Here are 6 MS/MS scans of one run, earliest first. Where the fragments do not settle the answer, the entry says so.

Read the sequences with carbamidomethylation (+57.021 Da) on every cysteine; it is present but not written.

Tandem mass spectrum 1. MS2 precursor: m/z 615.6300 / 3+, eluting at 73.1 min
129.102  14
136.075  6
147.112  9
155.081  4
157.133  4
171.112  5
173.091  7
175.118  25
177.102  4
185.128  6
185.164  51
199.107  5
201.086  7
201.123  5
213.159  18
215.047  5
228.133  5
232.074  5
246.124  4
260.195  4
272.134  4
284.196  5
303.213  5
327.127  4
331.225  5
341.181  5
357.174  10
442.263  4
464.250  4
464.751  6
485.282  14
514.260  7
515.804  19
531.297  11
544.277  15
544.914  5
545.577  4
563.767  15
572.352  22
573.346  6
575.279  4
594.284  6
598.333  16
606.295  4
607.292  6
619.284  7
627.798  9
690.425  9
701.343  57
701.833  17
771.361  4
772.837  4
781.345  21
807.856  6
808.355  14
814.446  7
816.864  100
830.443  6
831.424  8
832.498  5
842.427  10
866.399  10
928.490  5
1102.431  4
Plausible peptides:
* LVACFQGQHGTDAERR, probability 99%
Modified residues: only the fixed ones
Chemical formula: C76H121N27O25S
Precursor error: -3.6 ppm
Matched intensity: 47%
Species: Homo sapiens
Peak identities:
129.102  14 "n/a"
136.075  6 "n/a"
147.112  9 "n/a"
155.081  4 "n/a"
157.133  4 "n/a"
171.112  5 "internal VA"
173.091  7 "internal AE-CO"
175.118  25 "y1"
177.102  4 "n/a"
185.128  6 "n/a"
185.164  51 "a2"
199.107  5 "n/a"
201.086  7 "internal AE"
201.123  5 "n/a"
213.159  18 "b2"
215.047  5 "n/a"
228.133  5 "n/a"
232.074  5 "internal AC"
246.124  4 "n/a"
260.195  4 "n/a"
272.134  4 "n/a"
284.196  5 "b3"
303.213  5 "n/a"
327.127  4 "n/a"
331.225  5 "n/a"
341.181  5 "n/a"
357.174  10 "n/a"
442.263  4 "n/a"
464.250  4 "n/a"
464.751  6 "n/a"
485.282  14 "n/a"
514.260  7 "n/a"
515.804  19 "n/a"
531.297  11 "y4"
544.277  15 "n/a"
544.914  5 "y14^3+"
545.577  4 "n/a"
563.767  15 "y10^2+"
572.352  22 "n/a"
573.346  6 "n/a"
575.279  4 "n/a"
594.284  6 "n/a"
598.333  16 "n/a"
606.295  4 "n/a"
607.292  6 "n/a"
619.284  7 "y11-NH3^2+"
627.798  9 "y11^2+"
690.425  9 "n/a"
701.343  57 "n/a"
701.833  17 "n/a"
771.361  4 "n/a"
772.837  4 "y13-NH3^2+"
781.345  21 "y13^2+"
807.856  6 "y14-H2O^2+"
808.355  14 "y14-NH3^2+"
814.446  7 "n/a"
816.864  100 "y14^2+"
830.443  6 "n/a"
831.424  8 "n/a"
832.498  5 "n/a"
842.427  10 "n/a"
866.399  10 "y15^2+"
928.490  5 "n/a"
1102.431  4 "n/a"

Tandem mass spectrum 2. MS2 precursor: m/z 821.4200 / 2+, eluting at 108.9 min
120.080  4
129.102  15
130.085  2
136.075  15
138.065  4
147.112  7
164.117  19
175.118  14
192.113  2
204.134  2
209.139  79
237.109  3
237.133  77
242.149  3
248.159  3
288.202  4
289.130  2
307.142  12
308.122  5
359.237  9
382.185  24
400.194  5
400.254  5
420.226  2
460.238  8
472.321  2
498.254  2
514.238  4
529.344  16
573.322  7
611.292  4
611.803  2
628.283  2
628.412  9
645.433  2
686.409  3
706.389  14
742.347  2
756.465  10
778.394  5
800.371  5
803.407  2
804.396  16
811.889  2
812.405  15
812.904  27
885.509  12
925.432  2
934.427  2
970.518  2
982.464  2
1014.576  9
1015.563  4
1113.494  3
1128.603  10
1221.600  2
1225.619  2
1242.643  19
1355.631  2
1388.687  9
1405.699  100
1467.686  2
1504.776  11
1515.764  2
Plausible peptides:
* HVYNNEEQVGLAIR, probability 99%
Modified residues: none
Chemical formula: C71H112N22O23
Precursor error: -1.0 ppm
Matched intensity: 72%
Species: Homo sapiens
Peak identities:
120.080  4 "n/a"
129.102  15 "n/a"
130.085  2 "n/a"
136.075  15 "imm. Y"
138.065  4 "n/a"
147.112  7 "n/a"
164.117  19 "n/a"
175.118  14 "y1"
192.113  2 "n/a"
204.134  2 "n/a"
209.139  79 "a2"
237.109  3 "n/a"
237.133  77 "b2"
242.149  3 "internal GLA"
248.159  3 "n/a"
288.202  4 "y2"
289.130  2 "n/a"
307.142  12 "n/a"
308.122  5 "n/a"
359.237  9 "y3"
382.185  24 "b3-H2O"
400.194  5 "b3"
400.254  5 "n/a"
420.226  2 "n/a"
460.238  8 "n/a"
472.321  2 "y4"
498.254  2 "n/a"
514.238  4 "b4"
529.344  16 "y5"
573.322  7 "n/a"
611.292  4 "n/a"
611.803  2 "n/a"
628.283  2 "b5"
628.412  9 "y6"
645.433  2 "n/a"
686.409  3 "n/a"
706.389  14 "n/a"
742.347  2 "n/a"
756.465  10 "y7"
778.394  5 "n/a"
800.371  5 "n/a"
803.407  2 "n/a"
804.396  16 "n/a"
811.889  2 "n/a"
812.405  15 "prec-H2O^2+"
812.904  27 "prec-NH3^2+"
885.509  12 "y8"
925.432  2 "n/a"
934.427  2 "n/a"
970.518  2 "n/a"
982.464  2 "n/a"
1014.576  9 "n/a"
1015.563  4 "n/a"
1113.494  3 "b9"
1128.603  10 "y10"
1221.600  2 "n/a"
1225.619  2 "y11-NH3"
1242.643  19 "y11"
1355.631  2 "n/a"
1388.687  9 "y12-NH3"
1405.699  100 "y12"
1467.686  2 "n/a"
1504.776  11 "y13"
1515.764  2 "n/a"

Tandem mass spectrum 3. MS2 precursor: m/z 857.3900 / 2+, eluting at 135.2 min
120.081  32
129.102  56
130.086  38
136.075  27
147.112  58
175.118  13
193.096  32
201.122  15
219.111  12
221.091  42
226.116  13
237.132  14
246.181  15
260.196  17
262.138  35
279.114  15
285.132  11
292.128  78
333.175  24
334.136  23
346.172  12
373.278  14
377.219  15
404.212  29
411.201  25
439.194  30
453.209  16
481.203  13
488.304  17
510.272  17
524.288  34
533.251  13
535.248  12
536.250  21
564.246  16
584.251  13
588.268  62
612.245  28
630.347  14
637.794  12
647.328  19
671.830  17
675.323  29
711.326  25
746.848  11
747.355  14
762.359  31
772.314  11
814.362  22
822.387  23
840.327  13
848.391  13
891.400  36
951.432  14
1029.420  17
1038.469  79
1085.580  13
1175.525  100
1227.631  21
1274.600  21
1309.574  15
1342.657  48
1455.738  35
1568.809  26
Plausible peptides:
* GYAFVHFETQEAADK with an M+1 precursor, probability 90%
Modified residues: none
Chemical formula: C78H109N19O25
Matched intensity: 64%
Species: Homo sapiens
Peak identities:
120.081  32 "imm. F"
129.102  56 "y1-H2O"
130.086  38 "y1-NH3"
136.075  27 "imm. Y"
147.112  58 "y1"
175.118  13 "n/a"
193.096  32 "a2"
201.122  15 "n/a"
219.111  12 "internal AF"
221.091  42 "b2"
226.116  13 "n/a"
237.132  14 "internal VH"
246.181  15 "n/a"
260.196  17 "n/a"
262.138  35 "y2"
279.114  15 "n/a"
285.132  11 "internal HF"
292.128  78 "b3"
333.175  24 "y3"
334.136  23 "n/a"
346.172  12 "n/a"
373.278  14 "n/a"
377.219  15 "n/a"
404.212  29 "y4"
411.201  25 "a4"
439.194  30 "b4"
453.209  16 "n/a"
481.203  13 "n/a"
488.304  17 "n/a"
510.272  17 "n/a"
524.288  34 "n/a"
533.251  13 "y5"
535.248  12 "n/a"
536.250  21 "n/a"
564.246  16 "n/a"
584.251  13 "n/a"
588.268  62 "y10^2+"
612.245  28 "n/a"
630.347  14 "n/a"
637.794  12 "y11^2+"
647.328  19 "a6"
671.830  17 "n/a"
675.323  29 "b6"
711.326  25 "y12^2+"
746.848  11 "y13^2+"
747.355  14 "y13^2+ M+1"
762.359  31 "y7"
772.314  11 "n/a"
814.362  22 "n/a"
822.387  23 "b7"
840.327  13 "n/a"
848.391  13 "n/a"
891.400  36 "y8"
951.432  14 "b8"
1029.420  17 "n/a"
1038.469  79 "y9"
1085.580  13 "n/a"
1175.525  100 "y10"
1227.631  21 "n/a"
1274.600  21 "y11"
1309.574  15 "b11"
1342.657  48 "n/a"
1455.738  35 "n/a"
1568.809  26 "n/a"

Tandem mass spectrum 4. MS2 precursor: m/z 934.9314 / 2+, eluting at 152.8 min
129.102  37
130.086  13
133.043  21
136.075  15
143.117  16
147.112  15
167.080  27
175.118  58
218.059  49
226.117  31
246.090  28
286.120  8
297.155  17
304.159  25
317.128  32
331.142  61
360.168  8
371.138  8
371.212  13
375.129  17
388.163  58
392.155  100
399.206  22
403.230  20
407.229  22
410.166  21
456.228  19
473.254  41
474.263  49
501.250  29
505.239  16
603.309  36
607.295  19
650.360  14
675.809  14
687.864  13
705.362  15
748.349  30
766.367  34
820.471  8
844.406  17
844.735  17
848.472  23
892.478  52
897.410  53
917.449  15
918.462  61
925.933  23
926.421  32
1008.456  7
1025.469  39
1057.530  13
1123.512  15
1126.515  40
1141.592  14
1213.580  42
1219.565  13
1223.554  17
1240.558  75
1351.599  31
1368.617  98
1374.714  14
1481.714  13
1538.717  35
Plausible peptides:
* CGLGIQNTQMYEAVER, probability 99%
Modified residues: only the fixed ones
Chemical formula: C77H125N23O27S2
Precursor error: -4.0 ppm
Matched intensity: 53%
Species: Homo sapiens
Peak identities:
129.102  37 "n/a"
130.086  13 "n/a"
133.043  21 "a1"
136.075  15 "imm. Y"
143.117  16 "n/a"
147.112  15 "n/a"
167.080  27 "n/a"
175.118  58 "y1"
218.059  49 "b2"
226.117  31 "n/a"
246.090  28 "n/a"
286.120  8 "n/a"
297.155  17 "n/a"
304.159  25 "y2"
317.128  32 "n/a"
331.142  61 "b3"
360.168  8 "a4"
371.138  8 "n/a"
371.212  13 "n/a"
375.129  17 "n/a"
388.163  58 "b4"
392.155  100 "n/a"
399.206  22 "n/a"
403.230  20 "y3"
407.229  22 "n/a"
410.166  21 "n/a"
456.228  19 "n/a"
473.254  41 "a5"
474.263  49 "y4"
501.250  29 "b5"
505.239  16 "n/a"
603.309  36 "y5"
607.295  19 "n/a"
650.360  14 "n/a"
675.809  14 "y11-H2O^2+"
687.864  13 "n/a"
705.362  15 "n/a"
748.349  30 "n/a"
766.367  34 "y6"
820.471  8 "n/a"
844.406  17 "b8"
844.735  17 "n/a"
848.472  23 "n/a"
892.478  52 "n/a"
897.410  53 "y7"
917.449  15 "n/a"
918.462  61 "n/a"
925.933  23 "prec-H2O^2+"
926.421  32 "prec-NH3^2+"
1008.456  7 "n/a"
1025.469  39 "y8"
1057.530  13 "n/a"
1123.512  15 "n/a"
1126.515  40 "y9"
1141.592  14 "n/a"
1213.580  42 "n/a"
1219.565  13 "n/a"
1223.554  17 "n/a"
1240.558  75 "y10"
1351.599  31 "y11-NH3"
1368.617  98 "y11"
1374.714  14 "n/a"
1481.714  13 "y12"
1538.717  35 "y13"

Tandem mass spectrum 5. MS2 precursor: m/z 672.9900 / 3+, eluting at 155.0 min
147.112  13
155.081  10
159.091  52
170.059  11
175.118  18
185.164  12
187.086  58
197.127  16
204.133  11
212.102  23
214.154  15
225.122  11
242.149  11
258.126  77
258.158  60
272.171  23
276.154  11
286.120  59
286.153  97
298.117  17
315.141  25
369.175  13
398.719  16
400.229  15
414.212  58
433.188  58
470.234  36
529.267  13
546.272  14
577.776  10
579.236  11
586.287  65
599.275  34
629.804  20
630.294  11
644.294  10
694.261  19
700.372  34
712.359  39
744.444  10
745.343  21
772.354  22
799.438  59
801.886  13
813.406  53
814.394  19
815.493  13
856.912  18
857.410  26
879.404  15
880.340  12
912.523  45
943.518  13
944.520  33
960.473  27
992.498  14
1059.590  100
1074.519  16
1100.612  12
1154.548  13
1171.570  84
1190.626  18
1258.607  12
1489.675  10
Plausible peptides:
* VWQLGSSSPNFTLEGHEK with an M+1 precursor, probability 60%
* VWQ[Deamidated]LGSSSPNFTLEGHEK, probability 30%
The 1 Da shift has two readings: isotope or deamidation.
Species: Homo sapiens
Peak identities, assuming the first:
147.112  13 "y1"
155.081  10 "n/a"
159.091  52 "imm. W"
170.059  11 "n/a"
175.118  18 "n/a"
185.164  12 "n/a"
187.086  58 "n/a"
197.127  16 "n/a"
204.133  11 "n/a"
212.102  23 "internal PN"
214.154  15 "internal QL-CO"
225.122  11 "n/a"
242.149  11 "internal QL"
258.126  77 "n/a"
258.158  60 "a2"
272.171  23 "n/a"
276.154  11 "y2"
286.120  59 "n/a"
286.153  97 "b2"
298.117  17 "n/a"
315.141  25 "internal WQ"
369.175  13 "n/a"
398.719  16 "n/a"
400.229  15 "n/a"
414.212  58 "b3"
433.188  58 "n/a"
470.234  36 "y4"
529.267  13 "n/a"
546.272  14 "n/a"
577.776  10 "y10-NH3^2+"
579.236  11 "n/a"
586.287  65 "y10^2+"
599.275  34 "y5"
629.804  20 "y11^2+"
630.294  11 "n/a"
644.294  10 "n/a"
694.261  19 "n/a"
700.372  34 "n/a"
712.359  39 "y6"
744.444  10 "n/a"
745.343  21 "y14^2+"
772.354  22 "n/a"
799.438  59 "n/a"
801.886  13 "y15^2+"
813.406  53 "y7"
814.394  19 "n/a"
815.493  13 "n/a"
856.912  18 "y16-H2O^2+"
857.410  26 "y16-NH3^2+"
879.404  15 "n/a"
880.340  12 "n/a"
912.523  45 "n/a"
943.518  13 "n/a"
944.520  33 "n/a"
960.473  27 "y8"
992.498  14 "n/a"
1059.590  100 "n/a"
1074.519  16 "y9"
1100.612  12 "n/a"
1154.548  13 "y10-NH3"
1171.570  84 "y10"
1190.626  18 "n/a"
1258.607  12 "y11"
1489.675  10 "y14"

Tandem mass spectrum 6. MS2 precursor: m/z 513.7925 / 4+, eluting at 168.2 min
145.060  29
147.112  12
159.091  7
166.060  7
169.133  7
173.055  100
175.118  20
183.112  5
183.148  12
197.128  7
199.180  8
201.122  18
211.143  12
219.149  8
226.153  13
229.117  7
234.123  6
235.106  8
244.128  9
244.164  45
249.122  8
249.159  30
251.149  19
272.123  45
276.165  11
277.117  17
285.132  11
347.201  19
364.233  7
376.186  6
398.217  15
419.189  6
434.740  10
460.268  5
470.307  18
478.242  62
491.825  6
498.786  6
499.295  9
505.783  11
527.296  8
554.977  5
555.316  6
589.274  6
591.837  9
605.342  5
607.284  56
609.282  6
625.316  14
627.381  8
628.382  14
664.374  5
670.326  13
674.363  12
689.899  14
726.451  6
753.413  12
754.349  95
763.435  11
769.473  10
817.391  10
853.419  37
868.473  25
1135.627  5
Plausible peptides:
* YLIHFPVSVKPGEEVIPK, probability 90%
Modified residues: none
Chemical formula: C99H154N22O25
Precursor error: -2.3 ppm
Matched intensity: 20%
Peak identities:
145.060  29 "n/a"
147.112  12 "y1"
159.091  7 "n/a"
166.060  7 "n/a"
169.133  7 "n/a"
173.055  100 "n/a"
175.118  20 "n/a"
183.112  5 "n/a"
183.148  12 "n/a"
197.128  7 "n/a"
199.180  8 "n/a"
201.122  18 "n/a"
211.143  12 "n/a"
219.149  8 "n/a"
226.153  13 "y2-H2O"
229.117  7 "n/a"
234.123  6 "n/a"
235.106  8 "n/a"
244.128  9 "n/a"
244.164  45 "y2"
249.122  8 "n/a"
249.159  30 "a2"
251.149  19 "n/a"
272.123  45 "n/a"
276.165  11 "n/a"
277.117  17 "n/a"
285.132  11 "n/a"
347.201  19 "n/a"
364.233  7 "n/a"
376.186  6 "n/a"
398.217  15 "n/a"
419.189  6 "n/a"
434.740  10 "y8^2+"
460.268  5 "y13^3+"
470.307  18 "n/a"
478.242  62 "n/a"
491.825  6 "n/a"
498.786  6 "y9^2+"
499.295  9 "n/a"
505.783  11 "n/a"
527.296  8 "b4"
554.977  5 "y15^3+"
555.316  6 "y15^3+ M+1"
589.274  6 "n/a"
591.837  9 "y11^2+"
605.342  5 "n/a"
607.284  56 "n/a"
609.282  6 "n/a"
625.316  14 "n/a"
627.381  8 "n/a"
628.382  14 "n/a"
664.374  5 "n/a"
670.326  13 "n/a"
674.363  12 "b5"
689.899  14 "y13^2+"
726.451  6 "n/a"
753.413  12 "n/a"
754.349  95 "n/a"
763.435  11 "y14^2+"
769.473  10 "n/a"
817.391  10 "n/a"
853.419  37 "n/a"
868.473  25 "y8"
1135.627  5 "n/a"

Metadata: The sample is from Homo sapiens. Precursor fragmentation: HCD.